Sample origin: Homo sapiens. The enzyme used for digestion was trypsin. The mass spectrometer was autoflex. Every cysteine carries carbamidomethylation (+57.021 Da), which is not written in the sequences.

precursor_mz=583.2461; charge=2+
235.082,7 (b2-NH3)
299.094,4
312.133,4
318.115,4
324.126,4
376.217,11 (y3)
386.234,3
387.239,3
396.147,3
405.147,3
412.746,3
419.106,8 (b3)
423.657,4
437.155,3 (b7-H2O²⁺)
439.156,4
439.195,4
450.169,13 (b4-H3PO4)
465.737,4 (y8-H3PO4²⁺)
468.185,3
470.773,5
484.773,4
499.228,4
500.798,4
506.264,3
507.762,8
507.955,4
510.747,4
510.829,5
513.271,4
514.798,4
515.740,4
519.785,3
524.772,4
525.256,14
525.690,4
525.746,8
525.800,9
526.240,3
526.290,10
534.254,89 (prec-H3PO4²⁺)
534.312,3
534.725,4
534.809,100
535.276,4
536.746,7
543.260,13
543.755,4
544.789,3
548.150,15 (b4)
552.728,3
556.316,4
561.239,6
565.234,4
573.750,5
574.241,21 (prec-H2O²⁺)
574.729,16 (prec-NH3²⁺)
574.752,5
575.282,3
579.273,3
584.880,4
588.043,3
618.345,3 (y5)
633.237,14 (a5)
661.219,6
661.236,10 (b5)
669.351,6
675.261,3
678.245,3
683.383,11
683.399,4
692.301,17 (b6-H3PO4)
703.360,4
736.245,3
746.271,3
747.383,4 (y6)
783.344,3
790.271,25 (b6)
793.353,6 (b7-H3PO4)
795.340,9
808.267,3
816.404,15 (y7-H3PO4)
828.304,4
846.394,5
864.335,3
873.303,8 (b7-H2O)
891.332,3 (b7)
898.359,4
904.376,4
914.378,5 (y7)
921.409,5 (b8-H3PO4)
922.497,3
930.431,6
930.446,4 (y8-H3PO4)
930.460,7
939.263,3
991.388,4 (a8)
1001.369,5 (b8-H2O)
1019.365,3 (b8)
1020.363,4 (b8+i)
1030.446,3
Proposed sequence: HNS[Phospho]ELETQK
Estimated confidence: confident
Competing matches: none close
PTMs: phosphorylation on S3
Mass error: -3.1 ppm
Intensity explained: 43%
Bond coverage: 7 of 8
Source protein: Unconventional myosin-Vc (MYO5C, Q9NQX4)
Position in protein: 964-972
Taxon: Homo sapiens
Order not fixed by the main ion series: H1-N2